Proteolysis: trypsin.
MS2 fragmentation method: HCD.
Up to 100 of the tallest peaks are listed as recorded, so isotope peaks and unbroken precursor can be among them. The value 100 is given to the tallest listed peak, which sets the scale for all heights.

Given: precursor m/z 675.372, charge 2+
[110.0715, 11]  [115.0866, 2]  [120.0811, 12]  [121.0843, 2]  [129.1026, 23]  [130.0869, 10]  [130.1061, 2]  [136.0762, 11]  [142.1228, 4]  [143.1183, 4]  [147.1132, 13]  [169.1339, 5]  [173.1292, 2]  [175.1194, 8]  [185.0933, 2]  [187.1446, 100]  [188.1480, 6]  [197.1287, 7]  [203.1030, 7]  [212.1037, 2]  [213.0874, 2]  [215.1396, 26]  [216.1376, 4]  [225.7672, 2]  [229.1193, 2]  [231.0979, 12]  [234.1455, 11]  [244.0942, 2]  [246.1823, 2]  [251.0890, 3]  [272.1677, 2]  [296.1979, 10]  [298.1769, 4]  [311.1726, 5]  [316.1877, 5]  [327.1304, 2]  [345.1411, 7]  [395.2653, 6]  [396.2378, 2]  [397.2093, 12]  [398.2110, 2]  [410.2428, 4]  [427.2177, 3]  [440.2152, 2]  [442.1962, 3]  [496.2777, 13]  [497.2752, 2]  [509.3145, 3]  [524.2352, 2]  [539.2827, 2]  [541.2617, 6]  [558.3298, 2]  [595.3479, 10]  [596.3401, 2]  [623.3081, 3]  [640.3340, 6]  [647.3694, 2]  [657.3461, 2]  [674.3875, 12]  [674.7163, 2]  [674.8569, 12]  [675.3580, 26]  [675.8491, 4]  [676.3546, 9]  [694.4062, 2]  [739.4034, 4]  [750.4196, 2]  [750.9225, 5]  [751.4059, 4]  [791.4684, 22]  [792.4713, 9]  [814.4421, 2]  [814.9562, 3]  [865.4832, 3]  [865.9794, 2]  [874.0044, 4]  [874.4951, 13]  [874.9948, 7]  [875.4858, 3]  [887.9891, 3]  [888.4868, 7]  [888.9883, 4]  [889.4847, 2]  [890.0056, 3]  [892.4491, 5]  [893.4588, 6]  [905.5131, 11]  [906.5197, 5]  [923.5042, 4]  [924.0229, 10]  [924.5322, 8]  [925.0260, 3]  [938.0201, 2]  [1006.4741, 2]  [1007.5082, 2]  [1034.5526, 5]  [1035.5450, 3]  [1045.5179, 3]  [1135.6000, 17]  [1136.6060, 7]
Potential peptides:
* TITENPVVVYSK (confident, 99%)
Modified residues: none | Elemental formula: C61H100N14O20 | Calculated mass: 1348.7238 Da | Share of listed intensity explained: 61% | Bonds covered: 9 of 11
Matched peaks:
y(1)-H2O	129.1026
y(1)-NH3	130.0869
y(1)-H2O isotope	130.1061
imm Y	136.0762
y(1)	147.1132
a(2)	187.1446
a(2) isotope	188.1480
b(2)-H2O	197.1287
internal TE-CO	203.1030
internal NP	212.1037
internal TE-H2O	213.0874
b(2)	215.1396
y(2)-H2O	216.1376
internal TE	231.0979
y(2)	234.1455
internal EN	244.0942
internal PVV	296.1979
b(3)-H2O	298.1769
internal NPV	311.1726
b(3)	316.1877
internal TEN-H2O	327.1304
internal TEN	345.1411
internal PVVV	395.2653
y(7)²⁺	396.2378
y(3)	397.2093
y(3) isotope	398.2110
internal NPVV	410.2428
b(4)-H2O	427.2177
internal ENPV	440.2152
internal TENP	442.1962
y(4)	496.2777
b(5)-H2O	541.2617
internal PVVVY	558.3298
y(5)	595.3479
y(7)	791.4684
y(7) isotope	792.4713
y(8)-NH3	888.4868
y(8)-NH3 isotope	889.4847
y(8)	905.5131
y(8) isotope	906.5197
y(9)	1034.5526
y(10)	1135.6000
y(10) isotope	1136.6060